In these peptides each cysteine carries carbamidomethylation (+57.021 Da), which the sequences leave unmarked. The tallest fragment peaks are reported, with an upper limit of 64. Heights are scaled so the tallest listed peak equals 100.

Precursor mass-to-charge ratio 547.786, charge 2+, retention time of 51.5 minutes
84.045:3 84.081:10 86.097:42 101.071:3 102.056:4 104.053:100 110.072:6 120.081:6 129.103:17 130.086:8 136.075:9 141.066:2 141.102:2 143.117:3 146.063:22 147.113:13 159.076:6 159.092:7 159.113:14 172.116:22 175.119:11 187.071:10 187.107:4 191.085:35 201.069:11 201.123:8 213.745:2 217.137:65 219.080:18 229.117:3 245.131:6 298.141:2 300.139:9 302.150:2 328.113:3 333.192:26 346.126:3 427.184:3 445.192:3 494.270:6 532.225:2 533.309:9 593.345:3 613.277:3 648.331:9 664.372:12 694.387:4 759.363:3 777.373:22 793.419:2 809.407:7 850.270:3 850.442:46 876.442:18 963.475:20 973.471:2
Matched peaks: y1 +R = 175.119, y4 +ATF = 494.270, y5 +V = 593.345, y6 +A = 664.372, y7 +E = 793.419, y8 +G = 850.442, b2 +MI = 245.131, b3 +G = 302.150, a2 = 217.137, internal GE-CO = 159.076, internal GE = 187.071, imm. E-H2O = 84.045, imm. L/I = 86.097, imm. E = 102.056, imm. M = 104.053, imm. F = 120.081
Proposed peptides:
  MIGEAVATFR (confidence 99%)
Mods: none | Formula: C48H79N13O14S | Monoisotopic mass: 1093.5590 Da | Intensity explained: 47% | Bonds covered: 6 of 9 | From protein: Transcription-repair-coupling factor (mfd, A0AAD3ZZ97)

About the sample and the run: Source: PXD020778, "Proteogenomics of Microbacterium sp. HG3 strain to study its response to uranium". The sample was prepared from Microbacterium sp. Recorded for this sample: strain: HG3. The digesting enzyme was trypsin. The experiment used Q Exactive HF as its mass spectrometer.